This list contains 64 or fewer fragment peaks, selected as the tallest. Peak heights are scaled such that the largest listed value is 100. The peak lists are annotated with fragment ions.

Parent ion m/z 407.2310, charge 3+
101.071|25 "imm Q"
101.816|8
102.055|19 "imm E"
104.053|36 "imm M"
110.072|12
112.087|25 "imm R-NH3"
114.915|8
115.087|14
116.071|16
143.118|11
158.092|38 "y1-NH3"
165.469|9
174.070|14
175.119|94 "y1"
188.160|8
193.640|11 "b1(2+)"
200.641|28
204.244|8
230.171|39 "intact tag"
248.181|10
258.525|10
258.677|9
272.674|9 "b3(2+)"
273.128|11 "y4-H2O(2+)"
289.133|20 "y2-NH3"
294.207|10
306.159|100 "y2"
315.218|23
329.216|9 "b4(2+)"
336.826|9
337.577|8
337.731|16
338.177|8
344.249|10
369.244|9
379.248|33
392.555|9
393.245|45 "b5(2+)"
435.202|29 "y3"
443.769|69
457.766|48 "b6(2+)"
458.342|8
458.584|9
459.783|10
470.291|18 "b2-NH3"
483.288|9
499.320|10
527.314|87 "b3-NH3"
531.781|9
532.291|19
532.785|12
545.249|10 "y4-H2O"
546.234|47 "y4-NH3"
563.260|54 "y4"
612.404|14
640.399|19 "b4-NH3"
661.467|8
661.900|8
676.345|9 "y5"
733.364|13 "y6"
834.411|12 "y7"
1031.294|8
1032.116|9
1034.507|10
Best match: (tmt)-RTGIQEMR (confidence 0.99)
Modifications: a TMT 6/10/11-plex tag on the N-terminus | Calculated monoisotopic mass: 1218.6706 Da | Precursor mass error: +0.5 ppm | Share of listed intensity explained: 62% | Protein's organism: Mus musculus | Precursor neutral mass: 1218.671 Da | Stretches of unproven order: none

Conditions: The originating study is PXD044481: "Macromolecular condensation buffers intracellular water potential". The biological material was derived from Mus musculus. Sample details: material: primary lung fibroblasts; tmt channels: control, hypoosmotic, hyperosmotic, low temperature, high temperature (duplicates) mixed in one run. Protease used: trypsin. These are HCD spectra acquired on Q Exactive.